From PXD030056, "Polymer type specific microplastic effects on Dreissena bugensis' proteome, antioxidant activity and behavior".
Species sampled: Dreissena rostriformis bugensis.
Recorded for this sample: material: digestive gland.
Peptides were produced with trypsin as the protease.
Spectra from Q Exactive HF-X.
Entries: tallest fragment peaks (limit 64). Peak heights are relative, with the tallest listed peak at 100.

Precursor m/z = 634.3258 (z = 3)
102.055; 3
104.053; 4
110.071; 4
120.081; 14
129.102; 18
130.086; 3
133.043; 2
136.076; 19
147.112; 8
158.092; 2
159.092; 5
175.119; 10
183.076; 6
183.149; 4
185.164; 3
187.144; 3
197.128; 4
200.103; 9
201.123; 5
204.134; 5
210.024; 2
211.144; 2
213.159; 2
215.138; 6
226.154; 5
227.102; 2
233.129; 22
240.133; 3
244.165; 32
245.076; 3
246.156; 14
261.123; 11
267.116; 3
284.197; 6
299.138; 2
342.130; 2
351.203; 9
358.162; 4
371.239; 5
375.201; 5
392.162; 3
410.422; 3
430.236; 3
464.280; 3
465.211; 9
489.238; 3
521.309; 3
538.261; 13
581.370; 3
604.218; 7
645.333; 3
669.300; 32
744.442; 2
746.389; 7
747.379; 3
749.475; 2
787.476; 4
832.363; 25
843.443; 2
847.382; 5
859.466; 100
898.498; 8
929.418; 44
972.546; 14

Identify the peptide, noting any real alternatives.
* ITRPLYDIPYMYEAR | very high

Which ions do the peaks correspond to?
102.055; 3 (imm(E))
104.053; 4 (imm(M))
110.071; 4 (?)
120.081; 14 (?)
129.102; 18 (?)
130.086; 3 (?)
133.043; 2 (?)
136.076; 19 (imm(Y))
147.112; 8 (?)
158.092; 2 (y1-NH3+)
159.092; 5 (?)
175.119; 10 (y1+)
183.076; 6 (?)
183.149; 4 (PL-CO internal)
185.164; 3 (?)
187.144; 3 (a2+)
197.128; 4 (b2-H2O+)
200.103; 9 (?)
201.123; 5 (?)
204.134; 5 (?)
210.024; 2 (?)
211.144; 2 (PL internal)
213.159; 2 (?)
215.138; 6 (b2+)
226.154; 5 (?)
227.102; 2 (?)
233.129; 22 (?)
240.133; 3 (?)
244.165; 32 (?)
245.076; 3 (?)
246.156; 14 (y2+)
261.123; 11 (y4-NH3++)
267.116; 3 (?)
284.197; 6 (?)
299.138; 2 (?)
342.130; 2 (?)
351.203; 9 (?)
358.162; 4 (?)
371.239; 5 (b3+)
375.201; 5 (y3+)
392.162; 3 (PYM internal)
410.422; 3 (?)
430.236; 3 (b7++)
464.280; 3 (?)
465.211; 9 (y7++)
489.238; 3 (?)
521.309; 3 (?)
538.261; 13 (y4+)
581.370; 3 (b5+)
604.218; 7 (?)
645.333; 3 (?)
669.300; 32 (y5+)
744.442; 2 (b6+)
746.389; 7 (?)
747.379; 3 (?)
749.475; 2 (?)
787.476; 4 (?)
832.363; 25 (y6+)
843.443; 2 (?)
847.382; 5 (?)
859.466; 100 (b7+)
898.498; 8 (?)
929.418; 44 (y7+)
972.546; 14 (b8+)

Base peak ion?
m/z 859.466 is identified as b7+, representing the first 7 residues (ITRPLYD), charge 1+.